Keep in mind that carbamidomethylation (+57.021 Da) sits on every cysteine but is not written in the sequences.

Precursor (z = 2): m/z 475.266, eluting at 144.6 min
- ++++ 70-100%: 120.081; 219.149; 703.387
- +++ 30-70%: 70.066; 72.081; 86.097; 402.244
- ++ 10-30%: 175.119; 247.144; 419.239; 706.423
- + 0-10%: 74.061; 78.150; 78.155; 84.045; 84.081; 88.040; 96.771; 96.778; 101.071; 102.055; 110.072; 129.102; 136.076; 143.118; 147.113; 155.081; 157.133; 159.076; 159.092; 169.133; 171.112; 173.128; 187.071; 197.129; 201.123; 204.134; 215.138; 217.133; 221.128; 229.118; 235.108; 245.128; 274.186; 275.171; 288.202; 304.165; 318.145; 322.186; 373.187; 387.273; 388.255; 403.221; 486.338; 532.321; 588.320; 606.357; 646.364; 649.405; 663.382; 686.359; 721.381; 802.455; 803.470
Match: FVGNLPFR
Estimated confidence: 0.99
Runners-up: -
PTMs: none; Theoretical neutral mass: 948.5181 Da; Explained intensity: 67%; Bond coverage: 7 of 7; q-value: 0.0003; Neutral mass: 948.517 Da; Termini: one end was not made by the enzyme; Residues whose order the peaks leave open: none
Identified fragments: imm(F) = 120.08; y6 = 703.39; a2 = 219.15; imm(L/I) = 86.10; imm(P) = 70.07; imm(V) = 72.08; b2 = 247.14; y3 = 419.24; y1 = 175.12; int(PF-28) = 217.13; y7 = 802.46; y5 = 646.36; int(PF) = 245.13; y4 = 532.32; y6-17 = 686.36; b3 = 304.17; y2 = 322.19

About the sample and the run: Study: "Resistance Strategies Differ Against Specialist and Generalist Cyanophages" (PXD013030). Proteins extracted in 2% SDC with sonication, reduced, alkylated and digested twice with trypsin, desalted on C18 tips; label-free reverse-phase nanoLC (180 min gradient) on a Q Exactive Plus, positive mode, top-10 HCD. Sample conditions: organism: Synechococcus; treatment: cyanophage infection. The sample was digested using trypsin. Fragmentation technique: HCD.